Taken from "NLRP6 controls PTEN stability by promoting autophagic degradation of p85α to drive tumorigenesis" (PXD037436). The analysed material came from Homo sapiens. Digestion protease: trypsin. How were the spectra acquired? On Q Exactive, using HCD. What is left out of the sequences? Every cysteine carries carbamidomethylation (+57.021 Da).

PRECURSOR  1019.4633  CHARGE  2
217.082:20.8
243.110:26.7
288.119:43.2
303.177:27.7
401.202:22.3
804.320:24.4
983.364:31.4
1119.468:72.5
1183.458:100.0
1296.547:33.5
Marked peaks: internal SE at 217.082, internal NQ at 243.110, internal SEA at 288.119, y2 at 303.177, b4 at 401.202, y7 at 983.364, y9-CH4SO at 1119.468, y9 at 1183.458, y10 at 1296.547
Top candidate: ISEAVNQISLDECM(ox)EQR
Match confidence: highly likely, 90%
Precursor error: -1.1 ppm; Share of listed intensity explained: 94%; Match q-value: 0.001; Observed mass: 2036.912 Da